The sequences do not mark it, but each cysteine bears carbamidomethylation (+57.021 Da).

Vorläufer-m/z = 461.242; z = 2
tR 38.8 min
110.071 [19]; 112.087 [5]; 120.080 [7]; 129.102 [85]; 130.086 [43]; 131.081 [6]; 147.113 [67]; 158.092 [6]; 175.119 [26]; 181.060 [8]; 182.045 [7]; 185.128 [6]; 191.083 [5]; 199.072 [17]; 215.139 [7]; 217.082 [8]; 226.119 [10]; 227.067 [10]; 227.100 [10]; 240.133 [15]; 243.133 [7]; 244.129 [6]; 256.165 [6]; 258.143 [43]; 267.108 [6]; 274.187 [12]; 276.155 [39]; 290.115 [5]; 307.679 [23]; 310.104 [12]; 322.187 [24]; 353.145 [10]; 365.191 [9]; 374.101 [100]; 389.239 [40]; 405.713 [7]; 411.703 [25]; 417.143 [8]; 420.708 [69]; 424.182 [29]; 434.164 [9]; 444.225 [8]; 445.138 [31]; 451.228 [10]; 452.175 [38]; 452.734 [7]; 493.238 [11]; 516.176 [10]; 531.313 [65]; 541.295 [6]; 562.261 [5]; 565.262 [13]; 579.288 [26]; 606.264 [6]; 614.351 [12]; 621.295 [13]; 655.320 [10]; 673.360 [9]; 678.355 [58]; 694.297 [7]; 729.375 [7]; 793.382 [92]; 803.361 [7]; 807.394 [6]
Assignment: KDVQEFR
Estimated probability: 99%
Mods: none
Molecular formula: C40H64N12O13
Theoretical neutral mass: 920.4716 Da
Matched intensity: 22%
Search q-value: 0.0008
Precursor neutral mass: 920.469 Da
Labelled peaks: 175.119 = y1, 322.187 = y2, 451.228 = y3, 579.288 = y4, 678.355 = y5, 793.382 = y6, 244.129 = b2, 158.092 = y1-NH3, 562.261 = y4-NH3, 226.119 = b2-H2O, 227.100 = b2-NH3, 452.734 = precursor-NH3²⁺, 112.087 = Imm-R-NH3, 120.080 = Imm-F

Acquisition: Source organism: Mus musculus. The protease here was trypsin. MS2 spectra: HCD, acquired on Orbitrap Exploris 480.